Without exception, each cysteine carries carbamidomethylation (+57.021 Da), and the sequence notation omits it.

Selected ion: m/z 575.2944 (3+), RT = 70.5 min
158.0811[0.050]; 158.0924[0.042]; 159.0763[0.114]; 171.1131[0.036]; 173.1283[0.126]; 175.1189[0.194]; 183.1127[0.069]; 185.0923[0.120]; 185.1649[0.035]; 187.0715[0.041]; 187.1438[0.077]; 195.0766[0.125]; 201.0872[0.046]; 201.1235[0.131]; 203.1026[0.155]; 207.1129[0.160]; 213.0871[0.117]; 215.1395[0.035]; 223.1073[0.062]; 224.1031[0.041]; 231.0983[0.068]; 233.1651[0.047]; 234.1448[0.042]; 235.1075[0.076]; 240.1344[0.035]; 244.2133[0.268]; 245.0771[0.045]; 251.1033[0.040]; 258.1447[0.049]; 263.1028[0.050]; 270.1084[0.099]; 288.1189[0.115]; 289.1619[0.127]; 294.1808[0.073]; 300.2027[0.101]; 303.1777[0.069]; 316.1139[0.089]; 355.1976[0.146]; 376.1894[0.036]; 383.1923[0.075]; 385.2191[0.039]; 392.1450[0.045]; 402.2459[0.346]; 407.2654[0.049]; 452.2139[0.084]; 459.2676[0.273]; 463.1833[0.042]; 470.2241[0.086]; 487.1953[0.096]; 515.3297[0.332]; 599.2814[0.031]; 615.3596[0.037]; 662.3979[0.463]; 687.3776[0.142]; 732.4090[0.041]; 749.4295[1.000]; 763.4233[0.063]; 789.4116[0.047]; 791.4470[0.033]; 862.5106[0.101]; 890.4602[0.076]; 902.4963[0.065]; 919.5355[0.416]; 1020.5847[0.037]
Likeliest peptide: ISLKDFEGM(ox)IDGVAGR, probability 0.90
Elemental formula: C74H122N20O25S | Calculated mass: 1722.8611 Da | Error: +0.2 ppm | Cleavages seen: 7 of 15 | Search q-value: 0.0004 | From protein: AP5B1 C-terminal domain-containing protein (EHI_023480, C4LUQ7) | Position in protein: 635-650 | Taxon: Entamoeba histolytica
Assigned peaks: 158.09 y1-NH3, 173.13 a2, 175.12 y1, 183.11 b2-H2O, 201.12 b2, 303.18 y3, 385.22 y4-NH3, 392.15 DFE internal, 402.25 y4, 459.27 y5, 687.38 y7, 890.46 b8

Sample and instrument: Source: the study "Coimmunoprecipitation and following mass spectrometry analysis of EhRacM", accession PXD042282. Sample species: Entamoeba histolytica HM-1:IMSS. Sample details: strain: HM-1:IMSS; material: trophozoites; genotype: HA-EhRacM overexpression; treatment: DSP crosslinking; medium: BIS medium; extract: anti-HA co-immunoprecipitation eluate. Digestion: trypsin. Instrument | Orbitrap Fusion Lumos.